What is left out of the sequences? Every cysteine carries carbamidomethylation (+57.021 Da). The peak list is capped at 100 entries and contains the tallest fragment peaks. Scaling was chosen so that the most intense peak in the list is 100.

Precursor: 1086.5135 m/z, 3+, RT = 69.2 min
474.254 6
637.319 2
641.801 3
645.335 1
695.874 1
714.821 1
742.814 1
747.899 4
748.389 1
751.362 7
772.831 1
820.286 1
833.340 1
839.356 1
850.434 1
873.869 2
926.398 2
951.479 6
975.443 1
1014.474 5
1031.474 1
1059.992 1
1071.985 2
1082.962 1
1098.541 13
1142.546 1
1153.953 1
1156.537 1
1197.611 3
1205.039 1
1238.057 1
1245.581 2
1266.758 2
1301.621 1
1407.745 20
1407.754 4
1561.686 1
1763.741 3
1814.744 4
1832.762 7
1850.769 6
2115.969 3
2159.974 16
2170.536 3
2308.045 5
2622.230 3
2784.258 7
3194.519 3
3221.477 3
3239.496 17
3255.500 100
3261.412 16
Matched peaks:
| m/z | ion |
|---|---|
| 474.254 | y4 |
| 637.319 | y5 |
| 751.362 | y6 |
| 850.434 | y7 |
| 951.479 | y8 |
| 1098.541 | y9 |
| 1197.611 | y10 |
| 1407.754 | y12 |
| 747.899 | y13++ |
| 2115.969 | y19 |
| 2622.230 | y23 |
| 1014.474 | b8 |
| 1142.546 | b9 |
| 1561.686 | b13 |
| 1763.741 | b15 |
| 1850.769 | b16 |
| 2159.974 | b19 |
| 2784.258 | b24 |
| 695.874 | y12-NH3++ |
| 641.801 | b11-H2O++ |
| 772.831 | b13-NH3++ |
| 873.869 | b15-NH3++ |
| 1832.762 | b16-H2O |
| 1071.985 | b19-NH3++ |
| 1245.581 | b22-NH3++ |
Possible peptides:
1. FTCQVQHIQSANM[Oxidation]DSSPLVFTVNYPTEK (90%)
Modified residues: oxidation on M13
Calculated monoisotopic mass: 3256.5169 Da
Share of listed intensity explained: 36%
Bond coverage: 13 of 27
Measured neutral mass: 3256.519 Da

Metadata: The digestion used trypsin. MS used: timsTOF Pro.